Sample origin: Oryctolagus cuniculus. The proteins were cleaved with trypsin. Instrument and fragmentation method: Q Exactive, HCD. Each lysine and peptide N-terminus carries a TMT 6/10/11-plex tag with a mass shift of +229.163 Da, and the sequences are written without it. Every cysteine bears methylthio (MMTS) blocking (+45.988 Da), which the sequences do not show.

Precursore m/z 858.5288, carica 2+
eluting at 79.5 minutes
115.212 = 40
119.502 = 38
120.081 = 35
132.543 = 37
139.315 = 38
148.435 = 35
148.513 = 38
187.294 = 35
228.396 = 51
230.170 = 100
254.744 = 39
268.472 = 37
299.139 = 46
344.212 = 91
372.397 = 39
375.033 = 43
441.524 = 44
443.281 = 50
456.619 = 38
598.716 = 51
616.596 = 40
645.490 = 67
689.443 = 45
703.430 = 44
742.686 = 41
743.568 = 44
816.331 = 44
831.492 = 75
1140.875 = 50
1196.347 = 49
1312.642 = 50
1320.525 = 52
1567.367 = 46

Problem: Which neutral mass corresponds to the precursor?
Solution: Using (m/z − 1.00728) × 2, the mass is 1715.043 Da.

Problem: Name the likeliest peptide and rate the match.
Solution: NVLFQPVAELK, probability 0.99

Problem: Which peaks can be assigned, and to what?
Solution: 689.443 (y4), 344.212 (b1), 443.281 (b2), 703.430 (b4), 831.492 (b5), 120.081 (imm. F), 230.170 (whole tag)

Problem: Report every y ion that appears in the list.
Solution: y4.

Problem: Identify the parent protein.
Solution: ATP-dependent 6-phosphofructokinase, platelet type (PFKP, P47859), residues 726 to 736.